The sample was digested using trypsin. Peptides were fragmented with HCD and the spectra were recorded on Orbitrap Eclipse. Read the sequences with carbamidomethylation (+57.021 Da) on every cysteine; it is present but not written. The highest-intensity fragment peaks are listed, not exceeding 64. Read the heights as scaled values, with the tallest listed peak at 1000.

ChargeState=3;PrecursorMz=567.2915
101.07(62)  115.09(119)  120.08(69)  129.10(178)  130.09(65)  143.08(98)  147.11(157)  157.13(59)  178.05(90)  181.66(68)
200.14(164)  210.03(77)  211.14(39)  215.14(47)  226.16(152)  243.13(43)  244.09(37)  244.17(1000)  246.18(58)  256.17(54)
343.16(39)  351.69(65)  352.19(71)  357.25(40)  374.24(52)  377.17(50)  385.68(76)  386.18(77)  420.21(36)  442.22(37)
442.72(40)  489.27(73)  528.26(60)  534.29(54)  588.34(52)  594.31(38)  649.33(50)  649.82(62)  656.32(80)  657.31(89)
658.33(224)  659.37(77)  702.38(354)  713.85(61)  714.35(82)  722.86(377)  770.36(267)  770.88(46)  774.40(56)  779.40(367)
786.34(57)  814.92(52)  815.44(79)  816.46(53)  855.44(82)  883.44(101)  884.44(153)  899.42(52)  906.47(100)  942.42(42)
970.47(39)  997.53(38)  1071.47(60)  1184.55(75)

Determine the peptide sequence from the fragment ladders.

For precursor m/z 567.2915 and charge 3+: neutral mass 1698.853 Da.

With water plus a proton (19.018) as the starting point, the y ladder from the C-terminus reads:
y1 147.11: +128.09 = K
y2 246.18: +99.07 = V
y3 374.24: +128.06 = Q
y4 489.27: +115.03 = D
y5 588.34: +99.07 = V
y6 659.37: +71.03 = A
y7 774.40: +115.03 = D
From the last y ion to the intact peptide (MH+): 925.46 = an unread stretch

b ions in order from the N-terminus, measured from a proton (1.007):
b2 143.08: +142.07 = maybe A + A
b3 256.17: +113.09 = L/I

Across the two ladders, b 256.17 to the complement of y 774.40: 670.30 = an unread stretch

What the steps support is [142.07]L[670.30]DAVDQVK; they leave the rest open. Leu and Ile weigh the same, so both are written L.

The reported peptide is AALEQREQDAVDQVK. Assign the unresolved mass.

The gap of 142.07 is AA, calculated 142.074.
The gap of 670.30 is EQREQ, calculated 670.303.
Whole peptide: calculated 1698.854 Da, measured 1698.853.

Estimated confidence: confident, 99%
Annotated peaks:
147.11	y1
246.18	y2
374.24	y3
489.27	y4
588.34	y5
659.37	y6
774.40	y7
594.31	y10²⁺
658.33	y11²⁺
722.86	y12²⁺
779.40	y13²⁺
814.92	y14²⁺
143.08	b2
256.17	b3
129.10	y1-H2O
130.09	y1-NH3
884.44	y8-H2O
442.72	y8-H2O²⁺
649.33	y11-H2O²⁺
649.82	y11-NH3²⁺
713.85	y12-H2O²⁺
714.35	y12-NH3²⁺
770.88	y13-NH3²⁺
115.09	a2
343.16	int. VDQ
101.07	imm Q
Further peaks fit a co-eluting peptide: DGRGAAQNIIPASTGAAK (3+), giving b6 528.26, y6 534.29, b7 656.32, y8 702.38, b8 770.36, b9 883.44